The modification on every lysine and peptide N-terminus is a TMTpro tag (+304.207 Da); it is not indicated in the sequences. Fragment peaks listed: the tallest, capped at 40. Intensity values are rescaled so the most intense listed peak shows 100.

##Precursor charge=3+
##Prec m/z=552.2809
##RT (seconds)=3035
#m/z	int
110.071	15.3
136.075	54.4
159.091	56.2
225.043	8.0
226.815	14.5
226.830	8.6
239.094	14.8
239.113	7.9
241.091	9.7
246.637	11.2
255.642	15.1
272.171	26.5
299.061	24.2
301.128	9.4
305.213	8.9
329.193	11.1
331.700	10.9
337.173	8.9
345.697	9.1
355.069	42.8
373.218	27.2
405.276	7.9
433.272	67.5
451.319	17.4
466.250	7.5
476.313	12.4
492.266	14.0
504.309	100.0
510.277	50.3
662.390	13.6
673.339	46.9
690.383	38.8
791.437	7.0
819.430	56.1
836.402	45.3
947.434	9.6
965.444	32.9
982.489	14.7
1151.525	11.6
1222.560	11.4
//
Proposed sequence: QAWEYYHTPR, probability 99%
Mods: only the fixed ones
Formula: C71[13C]7H108N18[15N]2O20
Mass error: -0.9 ppm
Share of listed intensity explained: 81%
Backbone bonds with an ion: 8 of 9
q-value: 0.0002
Labelled peaks:
110.071: imm H
136.075: imm Y
159.091: imm W
239.113: int. HT
246.637: y4-18^2
255.642: y4^2
272.171: y2
301.128: int. YH
305.213: cleaved tag
337.173: y5^2
373.218: y3
405.276: a1
433.272: b1
476.313: a2
492.266: y4-18
504.309: b2
510.277: y4
662.390: a3
673.339: y5
690.383: b3
791.437: a4
819.430: b4
836.402: y6
947.434: y7-18
965.444: y7
982.489: b5
1151.525: y8
1222.560: y9

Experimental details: Digestion: trypsin. Acquisition was done on Orbitrap Fusion Lumos.